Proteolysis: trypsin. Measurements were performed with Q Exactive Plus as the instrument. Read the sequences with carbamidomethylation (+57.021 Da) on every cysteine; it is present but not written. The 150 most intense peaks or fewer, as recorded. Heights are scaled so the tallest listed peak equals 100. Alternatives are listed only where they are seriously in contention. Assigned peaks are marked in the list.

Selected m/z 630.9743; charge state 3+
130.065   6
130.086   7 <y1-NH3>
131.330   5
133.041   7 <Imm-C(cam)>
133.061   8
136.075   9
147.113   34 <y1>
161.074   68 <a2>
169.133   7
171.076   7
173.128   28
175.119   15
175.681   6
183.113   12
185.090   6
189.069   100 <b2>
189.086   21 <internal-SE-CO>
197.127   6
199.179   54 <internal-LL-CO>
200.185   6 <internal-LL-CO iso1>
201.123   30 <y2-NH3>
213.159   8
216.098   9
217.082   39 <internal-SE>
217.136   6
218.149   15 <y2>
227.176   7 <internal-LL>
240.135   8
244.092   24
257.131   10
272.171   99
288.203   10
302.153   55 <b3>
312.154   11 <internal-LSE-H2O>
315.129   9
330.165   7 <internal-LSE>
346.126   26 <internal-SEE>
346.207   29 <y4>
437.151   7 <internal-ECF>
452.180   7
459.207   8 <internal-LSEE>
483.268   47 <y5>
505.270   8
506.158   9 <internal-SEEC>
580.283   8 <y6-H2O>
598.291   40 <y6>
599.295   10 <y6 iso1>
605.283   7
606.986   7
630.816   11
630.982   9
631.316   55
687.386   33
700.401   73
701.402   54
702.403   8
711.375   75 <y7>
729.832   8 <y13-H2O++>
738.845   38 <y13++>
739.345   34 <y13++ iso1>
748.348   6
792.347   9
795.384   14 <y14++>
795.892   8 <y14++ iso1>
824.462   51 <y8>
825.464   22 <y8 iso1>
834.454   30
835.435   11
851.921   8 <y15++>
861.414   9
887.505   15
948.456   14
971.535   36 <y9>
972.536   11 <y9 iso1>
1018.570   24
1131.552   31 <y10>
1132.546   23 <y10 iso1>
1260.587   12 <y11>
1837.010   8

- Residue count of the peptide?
  Number of residues: 17.

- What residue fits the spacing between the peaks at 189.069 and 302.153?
  Taking the difference yields 113.084, in agreement with leucine or isoleucine (L/I), residue mass 113.084.

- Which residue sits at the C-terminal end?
  The residue is lysine (K).

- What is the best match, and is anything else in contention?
  GMLLSEECFILDHGAAK, probability 99%